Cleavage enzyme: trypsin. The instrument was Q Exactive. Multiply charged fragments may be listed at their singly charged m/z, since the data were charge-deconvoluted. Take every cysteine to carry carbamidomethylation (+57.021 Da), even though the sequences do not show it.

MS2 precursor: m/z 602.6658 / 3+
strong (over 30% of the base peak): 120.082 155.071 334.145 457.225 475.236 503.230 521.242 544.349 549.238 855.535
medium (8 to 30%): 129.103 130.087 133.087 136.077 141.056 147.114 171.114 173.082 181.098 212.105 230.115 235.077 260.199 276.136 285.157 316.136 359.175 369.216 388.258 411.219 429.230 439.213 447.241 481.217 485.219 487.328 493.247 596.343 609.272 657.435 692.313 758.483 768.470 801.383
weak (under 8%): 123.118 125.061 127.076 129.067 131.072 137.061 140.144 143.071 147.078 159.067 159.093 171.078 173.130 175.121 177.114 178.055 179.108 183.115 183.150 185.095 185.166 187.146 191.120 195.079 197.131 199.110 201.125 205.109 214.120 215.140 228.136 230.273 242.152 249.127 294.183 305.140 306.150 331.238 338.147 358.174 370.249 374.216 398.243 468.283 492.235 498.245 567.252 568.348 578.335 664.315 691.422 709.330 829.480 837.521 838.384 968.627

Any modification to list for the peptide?
Yes, the peptide bears oxidation on M1.

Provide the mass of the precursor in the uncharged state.
From (m/z − 1.00728) × 3 we get 1804.976 Da.

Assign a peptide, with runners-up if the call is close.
{"M[Oxidation]SVFQTQLPTLGVGALK": "99%"}

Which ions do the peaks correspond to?
F immonium 120.082; y1-H2O 129.103; y1-NH3 130.087; y1 147.114; b2-CH4SO 171.078; GVG internal 214.120; VGA internal 228.136; b2 235.077; GAL internal 242.152; y2 260.199; GVGA internal 285.157; a3 306.150; b3-H2O 316.136; y3 331.238; b3 334.145; QTQ internal 358.174; PTLG internal 369.216; y4-H2O 370.249; y4 388.258; PTLGV internal 468.283; b4 481.217; y5 487.328; y6 544.349; b5 609.272; y7 657.435; b6-H2O 692.313; y8 758.483; y9-H2O 837.521; b7 838.384; y9 855.535; y10 968.627

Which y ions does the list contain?
y1, y2, y3, y4, y5, y6, y7, y8, y9 and y10.